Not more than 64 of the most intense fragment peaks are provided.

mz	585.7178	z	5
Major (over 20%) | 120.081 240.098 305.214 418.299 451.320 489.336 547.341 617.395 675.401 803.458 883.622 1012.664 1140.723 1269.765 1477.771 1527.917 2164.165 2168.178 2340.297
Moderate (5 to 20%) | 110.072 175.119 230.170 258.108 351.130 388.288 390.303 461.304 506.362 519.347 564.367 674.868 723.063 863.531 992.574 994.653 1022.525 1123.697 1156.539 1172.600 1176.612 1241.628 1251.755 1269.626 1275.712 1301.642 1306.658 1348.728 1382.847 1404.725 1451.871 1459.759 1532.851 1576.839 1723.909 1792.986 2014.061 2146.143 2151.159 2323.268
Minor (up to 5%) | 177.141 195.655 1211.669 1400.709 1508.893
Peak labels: -
First choice: no peptide assigned
Neutral mass: 2923.553 Da

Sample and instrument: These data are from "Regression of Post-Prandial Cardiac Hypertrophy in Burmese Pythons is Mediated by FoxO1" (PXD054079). Source species: Python bivittatus. Recorded for this sample: material: heart ventricle tissue; mixed: pooled feeding timepoints (TMT multiplex). Digestion was done with trypsin. Source instrument: Q Exactive HF-X. Fragment peaks have been charge-reduced to 1+ wherever their charge could be determined.